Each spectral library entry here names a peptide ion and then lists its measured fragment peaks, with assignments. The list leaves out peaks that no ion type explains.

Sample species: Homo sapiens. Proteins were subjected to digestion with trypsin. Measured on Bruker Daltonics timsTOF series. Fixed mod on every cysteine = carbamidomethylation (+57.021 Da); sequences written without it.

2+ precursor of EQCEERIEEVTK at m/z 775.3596
248.161/10 y2
347.225/14 y3
400.133/3 b3-H2O
415.190/2 EER internal
476.269/12 y4
493.767/3 y8-NH3 2+
528.272/3 EERI internal
587.301/2 y5-H2O
593.244/2 b9-H2O 2+
593.745/7 b9-NH3 2+
602.248/10 b9 2+
605.313/8 y5
646.806/3 y10 2+
647.308/5 y10 2+ isotope
658.208/3 b5-H2O
693.795/3 b11-NH3 2+
701.832/9 y11-H2O 2+
702.306/13 b11 2+
710.832/8 y11 2+
718.388/3 y6
766.350/100 prec-H2O 2+
814.312/2 b6-H2O
832.334/2 b6
874.486/2 y7
927.389/4 b7-H2O
945.403/3 b7
1003.543/4 y8
1057.430/2 b8-NH3
1074.445/12 b8
1115.574/3 y9-NH3
1132.559/2 y9
1175.497/3 a9
1185.488/2 b9-H2O
1186.476/3 b9-NH3
1203.483/14 b9
1275.581/4 y10-NH3
1292.600/3 y10
1302.560/11 b10
Certainty: very strong, 99%

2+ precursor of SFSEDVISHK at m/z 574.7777
322.144/6 b3
371.197/6 y3
414.209/9 y7 2+
431.177/6 SEDV internal
448.729/25 y8-H2O 2+
531.264/7 y9 2+
548.196/8 b5-H2O
565.776/17 prec-H2O 2+
566.202/6 b5
566.280/20 prec-NH3 2+
680.372/9 y6-H2O
698.379/38 y6
778.359/11 b7
827.427/12 y7
914.452/100 y8
Certainty: very strong, 99%

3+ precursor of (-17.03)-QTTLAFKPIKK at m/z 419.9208
275.206/29 y2
296.124/17 b3-H2O
380.760/11 y6 2+
382.911/17 y10 3+
388.292/2 y3
416.274/37 y7 2+
444.257/7 AFKP internal
467.331/18 y4-H2O
472.821/18 y8 2+
485.341/100 y4
498.263/4 b5
523.337/46 y9 2+
613.438/62 y5
760.510/39 y6
831.540/53 y7
Certainty: very strong, 99%

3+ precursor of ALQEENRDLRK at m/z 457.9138
313.184/7 b3
401.233/5 y6 2+
416.297/20 y3
434.235/4 y10 3+
434.572/5 y10 3+ isotope
465.764/3 y7 2+
585.302/16 y9-H2O 2+
585.797/32 y9-NH3 2+
594.308/100 y9 2+
650.846/6 y10 2+
1042.511/2 y8-NH3
1170.568/3 y9-NH3
Certainty: very strong, 99%

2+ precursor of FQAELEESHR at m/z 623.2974
248.138/10 a2
276.131/11 b2
347.173/4 b3
450.220/7 y7 2+
476.212/12 b4
485.733/13 y8 2+
528.258/8 y4
541.248/10 y9-NH3 2+
549.758/14 y9 2+
657.292/23 y5
899.421/41 y7
970.461/100 y8
1053.450/4 b9-H2O
1081.488/5 y9-NH3
Certainty: strong, 90%